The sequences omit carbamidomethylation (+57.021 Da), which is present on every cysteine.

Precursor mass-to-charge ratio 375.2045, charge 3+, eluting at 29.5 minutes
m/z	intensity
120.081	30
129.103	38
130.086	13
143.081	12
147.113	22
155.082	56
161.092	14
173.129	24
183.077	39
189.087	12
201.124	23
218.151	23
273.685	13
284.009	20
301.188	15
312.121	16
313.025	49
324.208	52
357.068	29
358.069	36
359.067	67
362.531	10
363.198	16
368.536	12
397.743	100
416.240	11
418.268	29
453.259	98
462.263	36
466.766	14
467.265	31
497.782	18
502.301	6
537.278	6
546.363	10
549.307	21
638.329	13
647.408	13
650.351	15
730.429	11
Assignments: y(1) +K 147.113 | y(2) +A 218.151 | y(4) +SI 418.268 | y(5) +K 546.363 | y(5)(2+) 273.685 | y(6) +T 647.408 | y(6)(2+) 324.208 | y(7)(2+) +F 397.743 | y(8)(2+) +E 462.263 | y(9)(2+) +A 497.782 | y(1)-18 129.103 | y(1)-17 130.086 | y(2)-17 201.124 | y(8)-18(2+) 453.259 | b(2)-18 183.077 | b(3)-18 312.121 | imm. F 120.081
Best hit: EAEFTKSIAK, probability 99%
Explained intensity: 53%
Bond coverage: 8 of 9

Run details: Sample organism: Homo sapiens. Proteolysis was carried out with trypsin. Ions fragmented via HCD.